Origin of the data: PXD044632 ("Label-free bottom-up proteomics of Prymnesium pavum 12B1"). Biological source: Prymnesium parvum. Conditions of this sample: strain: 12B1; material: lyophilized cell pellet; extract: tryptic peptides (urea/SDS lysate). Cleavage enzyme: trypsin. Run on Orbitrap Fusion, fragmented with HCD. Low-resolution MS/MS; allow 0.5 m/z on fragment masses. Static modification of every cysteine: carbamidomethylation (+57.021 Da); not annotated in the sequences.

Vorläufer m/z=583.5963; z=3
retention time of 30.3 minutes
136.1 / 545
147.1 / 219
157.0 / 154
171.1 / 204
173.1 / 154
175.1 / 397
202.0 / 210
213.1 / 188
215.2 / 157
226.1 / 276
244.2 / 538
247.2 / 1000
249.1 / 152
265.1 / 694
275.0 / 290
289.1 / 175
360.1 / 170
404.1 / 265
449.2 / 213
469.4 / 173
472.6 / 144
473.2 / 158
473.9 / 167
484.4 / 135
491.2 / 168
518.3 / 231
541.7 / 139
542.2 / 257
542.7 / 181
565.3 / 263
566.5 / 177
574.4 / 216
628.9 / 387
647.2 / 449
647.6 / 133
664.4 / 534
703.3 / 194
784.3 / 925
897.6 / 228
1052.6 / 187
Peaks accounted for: 136.1 imm Y, 147.1 b2²⁺, 157.0 y1-H2O, 175.1 y1, 247.2 b4²⁺, 265.1 a2, 275.0 b2-H2O, 404.1 b3-H2O or y3, 449.2 y8²⁺, 518.3 y5, 542.2 y10²⁺, 542.7 b10-H2O²⁺, 628.9 y12²⁺, 647.2 y6, 664.4 y13²⁺, 784.3 y7
Match: EYEASSNAIHEGGQTR (99%)
PTMs: none
Formula: C71H109N23O29
Calculated monoisotopic mass: 1747.7762 Da
Share of listed intensity explained: 59%
Bonds covered: 9 of 15
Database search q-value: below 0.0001
Protein: Retinoblastoma-associated protein A-box domain-containing protein (AB1Y20_019996, A0AB34JTV3)
Species: Prymnesium parvum